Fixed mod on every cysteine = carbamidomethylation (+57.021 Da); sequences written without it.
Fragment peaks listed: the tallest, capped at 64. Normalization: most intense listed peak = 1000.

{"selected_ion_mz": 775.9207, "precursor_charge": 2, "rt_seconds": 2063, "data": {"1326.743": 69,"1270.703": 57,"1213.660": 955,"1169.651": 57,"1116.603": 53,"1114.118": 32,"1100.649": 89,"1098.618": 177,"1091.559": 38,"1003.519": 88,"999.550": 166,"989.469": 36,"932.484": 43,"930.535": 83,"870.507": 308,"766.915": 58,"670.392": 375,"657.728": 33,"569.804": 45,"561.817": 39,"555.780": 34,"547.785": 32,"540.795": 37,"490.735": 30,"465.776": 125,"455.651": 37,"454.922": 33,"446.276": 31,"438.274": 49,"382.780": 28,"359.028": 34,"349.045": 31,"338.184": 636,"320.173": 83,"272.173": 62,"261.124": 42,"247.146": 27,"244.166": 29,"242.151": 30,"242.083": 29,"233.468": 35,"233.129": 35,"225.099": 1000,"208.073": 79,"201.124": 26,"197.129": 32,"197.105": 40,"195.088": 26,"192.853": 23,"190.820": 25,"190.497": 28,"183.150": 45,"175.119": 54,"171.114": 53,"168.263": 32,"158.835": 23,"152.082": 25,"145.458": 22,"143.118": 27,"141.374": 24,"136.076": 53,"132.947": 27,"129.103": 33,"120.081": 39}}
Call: SHIPLAFDPTSIPR
Est. probability: 0.99
Chemical formula: C71H111N19O20
Precursor error: +1.0 ppm
Share of listed intensity explained: 59%
Cleavages seen: 8 of 13
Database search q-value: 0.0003
Taxon: Homo sapiens
Precursor neutral mass: 1549.827 Da
Interpreted peaks: 175.119: y1, 272.173: y2, 670.392: y6, 932.484: y8, 1003.519: y9, 1116.603: y10, 1213.660: y11, 1326.743: y12, 225.099: b2, 338.184: b3, 320.173: b3-H2O, 197.105: a2, 766.915: parent-H2O(2+), 201.124: int(SI), 120.081: imm F

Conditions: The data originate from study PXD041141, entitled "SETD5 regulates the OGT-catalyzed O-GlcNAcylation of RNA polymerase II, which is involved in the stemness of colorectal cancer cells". Taxon: Homo sapiens. Anti-FLAG immunoprecipitation of SETD5, SDS-PAGE band excision, in-gel tryptic digestion; nanoLC C18 on an Orbitrap Fusion Lumos with HCD and oxonium-ion-triggered EThcD, data-dependent acquisition. The sample: strain: HEK293T; material: cells, anti-FLAG immunoprecipitate (SETD5 gel band); genotype: Flag-SETD5 and OGT overexpression; treatment: Thiamet-G (OGA inhibitor); extract: anti-FLAG immunoprecipitation, in-gel tryptic digest. Protease: trypsin. Fragment spectra were generated by HCD and measured on Orbitrap Fusion Lumos.